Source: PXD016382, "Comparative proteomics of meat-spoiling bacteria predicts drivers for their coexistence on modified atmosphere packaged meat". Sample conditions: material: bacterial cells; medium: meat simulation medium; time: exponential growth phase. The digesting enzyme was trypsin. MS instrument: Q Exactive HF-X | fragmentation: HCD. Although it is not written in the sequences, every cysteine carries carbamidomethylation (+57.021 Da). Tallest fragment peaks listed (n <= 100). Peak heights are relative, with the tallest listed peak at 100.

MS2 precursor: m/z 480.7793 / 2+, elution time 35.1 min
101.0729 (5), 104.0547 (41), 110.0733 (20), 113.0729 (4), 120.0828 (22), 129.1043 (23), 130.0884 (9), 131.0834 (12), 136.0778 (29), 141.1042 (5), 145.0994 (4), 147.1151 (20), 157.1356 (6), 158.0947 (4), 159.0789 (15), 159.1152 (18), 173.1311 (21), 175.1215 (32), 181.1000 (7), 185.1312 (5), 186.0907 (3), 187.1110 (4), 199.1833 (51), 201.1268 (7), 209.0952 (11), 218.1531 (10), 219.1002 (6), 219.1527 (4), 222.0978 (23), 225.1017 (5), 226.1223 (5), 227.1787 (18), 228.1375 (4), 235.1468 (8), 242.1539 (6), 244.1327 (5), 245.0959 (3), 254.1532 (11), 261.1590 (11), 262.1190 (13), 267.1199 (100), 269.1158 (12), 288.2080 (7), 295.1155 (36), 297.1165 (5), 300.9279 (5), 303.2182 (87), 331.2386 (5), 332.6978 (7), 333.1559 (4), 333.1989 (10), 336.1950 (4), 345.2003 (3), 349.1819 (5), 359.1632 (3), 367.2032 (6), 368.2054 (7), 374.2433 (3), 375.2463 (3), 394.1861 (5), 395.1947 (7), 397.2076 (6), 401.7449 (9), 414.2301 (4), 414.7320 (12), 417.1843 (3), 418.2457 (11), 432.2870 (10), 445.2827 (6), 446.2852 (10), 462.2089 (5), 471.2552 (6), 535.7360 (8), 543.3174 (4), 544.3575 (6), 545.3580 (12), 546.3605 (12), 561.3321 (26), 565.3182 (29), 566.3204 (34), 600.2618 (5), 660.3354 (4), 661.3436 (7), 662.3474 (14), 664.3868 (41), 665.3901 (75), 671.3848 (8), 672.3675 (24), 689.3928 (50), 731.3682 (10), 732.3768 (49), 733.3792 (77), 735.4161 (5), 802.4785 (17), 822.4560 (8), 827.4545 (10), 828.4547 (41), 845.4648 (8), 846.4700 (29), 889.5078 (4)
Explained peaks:
147.1151,y1
218.1531,y2
331.2386,y3
432.2870,y4
561.3321,y5
689.3928,y6
345.2003,y6^2
802.4785,y7
401.7449,y7^2
889.5078,y8
159.0789,b2
129.1043,y1-18
130.0884,y1-17
201.1268,y2-17
543.3174,y5-18
671.3848,y6-18
672.3675,y6-17
336.1950,y6-18^2
254.1532,b3-18
131.0834,a2
101.0729,imm. Q
Top hit: ASIQETLAK
Conf.: 99%
PTMs: none | Molecular formula: C41H73N11O15 | Theoretical neutral mass: 959.5288 Da | Precursor mass error: +15.9 ppm | Bond coverage: 8 of 8 | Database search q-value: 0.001 | Termini: one end was not made by the enzyme | Residues the ladder does not order: none